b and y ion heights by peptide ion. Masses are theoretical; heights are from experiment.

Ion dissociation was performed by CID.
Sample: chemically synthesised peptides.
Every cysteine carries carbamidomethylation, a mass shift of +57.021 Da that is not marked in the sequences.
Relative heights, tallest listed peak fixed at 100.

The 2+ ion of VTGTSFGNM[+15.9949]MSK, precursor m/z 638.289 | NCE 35
201.123;11 <b2>, 234.145;11 <y2>, 258.145;14 <b3>, 342.146;3 <y6^2>, 359.193;17 <b4>, 365.185;14 <y3>
446.225;6 <b5>, 459.196;14 <y8^2>, 509.720;28 <y9^2>, 512.221;11 <y4>, 538.231;61 <y10^2>, 588.755;61 <y11^2>
593.293;25 <b6>, 626.264;17 <y5>, 683.285;100 <y6>, 764.357;3 <b8>, 830.354;78 <y7>, 911.393;6 <b9>
917.386;86 <y8>, 1018.433;36 <y9>, 1042.433;8 <b10>, 1075.455;94 <y10>, 1129.465;11 <b11>, 1176.502;6 <y11>

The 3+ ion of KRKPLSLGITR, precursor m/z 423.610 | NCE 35
175.119;6 <y1>, 255.679;2 <b4^2>, 276.167;8 <y2>, 280.182;3 <y5^2>, 285.203;2 <b2>, 312.221;24 <b5^2>
323.698;1 <y6^2>, 355.737;17 <b6^2>, 380.240;2 <y7^2>, 389.251;23 <y3>, 412.279;100 <b7^2>, 413.298;12 <b3>
428.766;2 <y8^2>, 440.790;6 <b8^2>, 446.272;81 <y4>, 492.814;2 <y9^2>, 497.332;7 <b9^2>, 510.351;5 <b4>
547.856;5 <b10^2>, 559.356;24 <y5>, 570.864;12 <y10^2>, 623.435;7 <b5>, 646.388;27 <y6>, 710.467;1 <b6>
759.472;1 <y7>

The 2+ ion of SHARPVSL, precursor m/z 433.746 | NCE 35
132.102;2 <y1>, 219.134;9 <y2>, 225.098;57 <b2>, 226.622;5 <b4^2>, 275.148;2 <b5^2>, 296.135;8 <b3>
324.682;22 <b6^2>, 368.198;33 <b7^2>, 390.230;38 <y7^2>, 415.255;10 <y4>, 452.236;11 <b4>, 571.356;15 <y5>
642.393;100 <y6>, 648.358;15 <b6>, 735.390;5 <b7>

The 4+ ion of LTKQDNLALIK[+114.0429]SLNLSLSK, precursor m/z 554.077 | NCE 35
215.139;4 <b2>, 234.145;3 <y2>, 331.198;2 <y6^2>, 343.234;4 <b3>, 347.229;5 <y3>, 350.685;4 <b6^2>
387.740;3 <y7^2>, 406.247;2 <y10^3>, 407.227;22 <b7^2>, 431.256;4 <y8^2>, 434.261;55 <y4>, 442.745;27 <b8^2>
443.942;14 <y11^3>, 451.601;3 <b11^3>, 467.621;9 <y12^3>, 471.293;4 <b4>, 480.612;3 <b12^3>, 499.287;16 <b9^2>
505.315;4 <y13^3>, 518.307;7 <b13^3>, 543.330;8 <y14^3>, 547.345;8 <y5>, 586.320;4 <b5>, 594.016;1 <b15^3>
608.867;90 <y10^2>, 623.026;1 <b16^3>, 624.358;2 <y16^3>, 660.721;1 <b17^3>, 661.388;25 <y6>, 665.409;100 <y11^2>
667.056;23 <y17^3>, 676.898;4 <b11^2>, 689.732;4 <b18^3>, 700.927;96 <y12^2>, 720.414;2 <b12^2>, 757.469;10 <y13^2>
774.472;6 <y7>, 776.956;3 <b13^2>, 813.446;7 <b7>, 814.491;3 <y14^2>, 833.978;4 <b14^2>, 861.504;10 <y8>
884.484;8 <b8>, 997.568;3 <b9>, 1103.642;2 <y9>